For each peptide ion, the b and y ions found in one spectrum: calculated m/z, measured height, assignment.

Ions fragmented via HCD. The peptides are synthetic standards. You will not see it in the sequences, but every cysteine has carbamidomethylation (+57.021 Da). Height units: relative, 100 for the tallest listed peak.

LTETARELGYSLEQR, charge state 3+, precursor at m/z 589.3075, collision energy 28
[175.119,4] = y_1
[215.139,19] = b_2
[273.156,1] = y_4²⁺
[303.178,7] = y_2
[316.672,2] = y_5²⁺
[398.203,2] = y_6²⁺
[401.209,1] = b_7²⁺
[432.220,7] = y_3
[545.304,6] = y_4
[567.793,2] = b_10²⁺
[625.828,2] = y_10²⁺
[632.336,13] = y_5
[661.347,9] = y_11²⁺
[711.870,32] = y_12²⁺
[732.372,1] = b_13²⁺
[776.392,100] = y_13²⁺
[795.400,3] = y_6
[796.402,2] = b_14²⁺
[801.410,4] = b_7
[826.916,67] = y_14²⁺
[852.421,10] = y_7
[914.494,2] = b_8
[965.505,1] = y_8
[971.516,6] = b_9
[1134.579,1] = b_10

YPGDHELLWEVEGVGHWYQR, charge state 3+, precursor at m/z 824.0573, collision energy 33
[175.119,23] = y_1
[261.123,9] = b_2
[303.178,14] = y_2
[395.193,27] = y_5²⁺
[406.682,3] = b_7²⁺
[423.704,21] = y_6²⁺
[433.172,9] = b_4
[463.224,2] = b_8²⁺
[466.241,36] = y_3
[473.238,7] = y_7²⁺
[501.749,28] = y_8²⁺
[556.264,14] = b_9²⁺
[566.270,17] = y_9²⁺
[570.231,6] = b_5
[615.804,18] = y_10²⁺
[620.785,28] = b_10²⁺
[652.320,61] = y_4
[670.320,3] = b_11²⁺
[680.326,12] = y_11²⁺
[699.273,14] = b_6
[773.365,12] = y_12²⁺
[789.379,32] = y_5
[812.357,25] = b_7
[829.907,8] = y_13²⁺
[846.401,100] = y_6
[886.449,8] = y_14²⁺
[925.441,47] = b_8
[945.469,18] = y_7
[950.971,8] = y_15²⁺
[1002.490,80] = y_8
[1019.500,12] = y_16²⁺
[1105.524,8] = y_18²⁺
[1111.521,22] = b_9
[1131.533,67] = y_9
[1230.601,27] = y_10
[1240.563,26] = b_10
[1339.632,9] = b_11
[1359.644,14] = y_11
[1525.696,6] = b_13
[1545.723,5] = y_12

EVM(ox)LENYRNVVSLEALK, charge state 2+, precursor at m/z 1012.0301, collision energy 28
[147.113,79] = y_1
[229.118,10] = b_2
[260.197,76] = y_2
[331.234,100] = y_3
[376.154,21] = b_3
[460.277,67] = y_4
[489.238,9] = b_4
[573.361,32] = y_5
[583.269,12] = b_9²⁺
[618.280,10] = b_5
[632.803,44] = b_10²⁺
[660.393,80] = y_6
[682.337,30] = b_11²⁺
[703.394,21] = y_12²⁺
[725.853,38] = b_12²⁺
[759.461,23] = y_7
[767.915,7] = y_13²⁺
[782.395,14] = b_13²⁺
[824.457,15] = y_14²⁺
[846.917,39] = b_14²⁺
[882.435,35] = b_15²⁺
[897.975,23] = y_15²⁺
[938.977,14] = b_16²⁺
[947.509,14] = y_16²⁺
[972.572,8] = y_9
[1128.674,9] = y_10
[1165.531,9] = b_9
[1264.599,23] = b_10
[1291.737,12] = y_11
[1363.667,63] = b_11
[1450.699,18] = b_12
[1534.822,12] = y_13
[1563.784,26] = b_13
[1692.826,31] = b_14
[1763.863,36] = b_15
[1876.947,19] = b_16

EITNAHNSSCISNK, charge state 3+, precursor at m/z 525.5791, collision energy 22
[243.134,6] = b_2
[311.155,3] = y_5²⁺
[348.188,12] = y_3
[354.671,3] = y_6²⁺
[461.272,17] = y_4
[523.738,14] = y_9²⁺
[559.256,28] = y_10²⁺
[616.278,50] = y_11²⁺
[621.302,24] = y_5
[666.802,100] = y_12²⁺
[708.334,9] = y_6
[723.344,8] = y_13²⁺

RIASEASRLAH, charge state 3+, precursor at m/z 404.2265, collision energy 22
[156.077,33] = y_1
[227.114,2] = y_2
[292.169,1] = y_5²⁺
[327.688,18] = y_6²⁺
[340.198,1] = y_3
[341.230,2] = b_3
[428.262,5] = b_4
[436.241,5] = b_8²⁺
[492.783,6] = b_9²⁺
[527.786,2] = y_10²⁺
[528.301,100] = b_10²⁺
[557.304,15] = b_5
[583.331,6] = y_5
[628.341,2] = b_6
[654.368,4] = y_6

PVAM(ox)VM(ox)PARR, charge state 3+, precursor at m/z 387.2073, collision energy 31
[175.119,97] = y_1
[197.128,74] = b_2
[250.159,26] = y_4²⁺
[268.166,18] = b_3
[323.676,10] = y_5²⁺
[373.211,24] = y_6²⁺
[415.201,16] = b_4
[446.728,4] = y_7²⁺
[499.310,100] = y_4
[514.269,16] = b_5
[531.781,45] = y_9²⁺
[646.345,9] = y_5
[745.414,4] = y_6

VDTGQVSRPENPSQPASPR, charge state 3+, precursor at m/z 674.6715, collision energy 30
[175.119,5] = y_1
[215.103,38] = b_2
[264.150,21] = y_5²⁺
[272.172,5] = y_2
[316.150,9] = b_3
[359.204,5] = y_3
[373.172,4] = b_4
[420.222,19] = y_8²⁺
[430.241,6] = y_4
[477.244,3] = y_9²⁺
[501.230,13] = b_5
[527.294,100] = y_5
[590.291,7] = y_11²⁺
[600.299,6] = b_6
[655.352,21] = y_6
[668.342,12] = y_12²⁺
[684.331,5] = b_13²⁺
[711.858,84] = y_13²⁺
[742.384,8] = y_7
[748.360,3] = b_14²⁺
[761.392,78] = y_14²⁺
[825.421,27] = y_15²⁺
[839.437,19] = y_8
[843.432,10] = b_8
[853.932,73] = y_16²⁺
[904.456,77] = y_17²⁺
[961.969,54] = y_18²⁺
[1069.527,5] = b_10
[1179.575,7] = y_11
[1183.570,13] = b_11
[1495.714,3] = b_14

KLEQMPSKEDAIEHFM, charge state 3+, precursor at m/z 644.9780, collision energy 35
[150.058,33] = y_1
[242.186,100] = b_2
[297.127,66] = y_2
[364.194,5] = b_6²⁺
[371.229,14] = b_3
[434.186,66] = y_3
[499.287,13] = b_4
[536.279,9] = b_9²⁺
[560.261,9] = y_9²⁺
[563.228,20] = y_4
[593.792,12] = b_10²⁺
[603.777,5] = y_10²⁺
[629.311,18] = b_11²⁺
[630.328,57] = b_5
[652.303,33] = y_11²⁺
[676.312,14] = y_5
[685.853,13] = b_12²⁺
[717.823,5] = y_12²⁺
[727.381,9] = b_6
[747.349,24] = y_6
[750.374,18] = b_13²⁺
[814.413,21] = b_7
[818.904,20] = b_14²⁺
[846.374,9] = y_14²⁺
[862.376,17] = y_7
[902.916,5] = y_15²⁺
[942.508,7] = b_8
[991.419,16] = y_8
[1206.546,8] = y_10
[1303.599,14] = y_11

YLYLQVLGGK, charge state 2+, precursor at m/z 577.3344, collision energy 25
[147.113,1] = y_1
[204.134,2] = y_2
[261.156,10] = y_3
[277.155,52] = b_2
[301.187,1] = y_6²⁺
[357.729,1] = y_7²⁺
[374.240,6] = y_4
[439.261,10] = y_8²⁺
[440.218,13] = b_3
[473.308,6] = y_5
[495.803,2] = y_9²⁺
[553.302,2] = b_4
[601.367,19] = y_6
[681.361,1] = b_5
[714.451,30] = y_7
[780.429,2] = b_6
[877.514,100] = y_8
[893.513,1] = b_7
[950.535,1] = b_8
[990.598,8] = y_9
[1007.556,1] = b_9

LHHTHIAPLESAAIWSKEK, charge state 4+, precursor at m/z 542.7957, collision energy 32
[147.113,18] = y_1
[251.150,40] = b_2
[276.155,7] = y_2
[313.662,15] = b_5²⁺
[370.204,18] = b_6²⁺
[388.209,4] = b_3
[395.727,12] = y_6²⁺
[405.722,28] = b_7²⁺
[453.582,13] = y_12³⁺
[454.248,17] = b_8²⁺
[489.257,5] = b_4
[491.282,46] = y_4
[510.280,15] = y_9²⁺
[510.791,24] = b_9²⁺
[575.312,39] = b_10²⁺
[618.828,42] = b_11²⁺
[626.316,30] = b_5
[631.343,4] = y_11²⁺
[654.346,22] = b_12²⁺
[677.362,100] = y_5
[679.869,43] = y_12²⁺
[689.865,26] = b_13²⁺
[715.388,16] = y_13²⁺
[739.400,8] = b_6
[790.446,33] = y_6
[810.437,39] = b_7
[840.459,4] = y_15²⁺
[861.483,22] = y_7
[1019.552,14] = y_9
[1148.595,14] = y_10
[1261.679,4] = y_11

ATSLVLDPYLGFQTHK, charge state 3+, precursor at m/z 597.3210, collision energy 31
[147.113,15] = y_1
[173.092,24] = b_2
[260.124,5] = b_3
[359.188,4] = y_6²⁺
[373.208,7] = b_4
[385.219,6] = y_3
[415.730,6] = y_7²⁺
[472.277,3] = b_5
[497.261,5] = y_8²⁺
[513.278,6] = y_4
[545.788,100] = y_9²⁺
[603.301,32] = y_10²⁺
[659.843,28] = y_11²⁺
[660.346,31] = y_5
[709.377,33] = y_12²⁺
[717.368,52] = y_6
[765.919,9] = y_13²⁺
[809.435,16] = y_14²⁺
[830.452,29] = y_7
[993.515,8] = y_8
[1090.568,55] = y_9
[1205.595,15] = y_10
[1318.679,10] = y_11